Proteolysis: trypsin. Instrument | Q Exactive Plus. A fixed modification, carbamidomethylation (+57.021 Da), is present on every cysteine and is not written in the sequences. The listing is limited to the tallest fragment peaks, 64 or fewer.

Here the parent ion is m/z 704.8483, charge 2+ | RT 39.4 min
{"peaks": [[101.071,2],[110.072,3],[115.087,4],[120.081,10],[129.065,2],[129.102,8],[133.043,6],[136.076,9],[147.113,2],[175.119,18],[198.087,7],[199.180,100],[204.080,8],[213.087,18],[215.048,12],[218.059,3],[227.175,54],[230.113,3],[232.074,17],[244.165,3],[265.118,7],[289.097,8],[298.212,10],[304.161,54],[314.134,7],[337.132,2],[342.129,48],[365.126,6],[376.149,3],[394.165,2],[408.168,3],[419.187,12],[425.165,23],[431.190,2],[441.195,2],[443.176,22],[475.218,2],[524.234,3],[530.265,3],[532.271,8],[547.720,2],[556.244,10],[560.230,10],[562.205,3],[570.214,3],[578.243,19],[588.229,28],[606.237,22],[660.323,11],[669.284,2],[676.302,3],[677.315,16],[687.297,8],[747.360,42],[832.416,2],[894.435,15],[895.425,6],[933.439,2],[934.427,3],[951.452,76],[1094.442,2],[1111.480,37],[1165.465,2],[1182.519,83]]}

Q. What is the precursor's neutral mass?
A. Taking the proton mass 1.00728 off the m/z and then multiplying by 2 gives 1407.682 Da.

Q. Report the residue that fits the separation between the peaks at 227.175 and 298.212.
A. That is a gap of 71.037, so it matches alanine (A) (residue mass 71.037).

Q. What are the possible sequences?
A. LIACGFSQLDER 0.99

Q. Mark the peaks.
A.
- 101.071: imm Q
- 120.081: imm F
- 133.043: imm C(cam)
- 175.119: y1
- 199.180: a2
- 204.080: internal AC-CO
- 218.059: internal CG
- 227.175: b2
- 232.074: internal AC
- 289.097: internal ACG
- 298.212: b3
- 304.161: y2
- 365.126: internal CGF
- 419.187: y3
- 532.271: y4
- 556.244: y9^2
- 660.323: y5
- 747.360: y6
- 894.435: y7
- 933.439: y8-H2O
- 934.427: y8-NH3
- 951.452: y8
- 1111.480: y9
- 1182.519: y10

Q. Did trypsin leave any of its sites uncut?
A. The peptide contains none.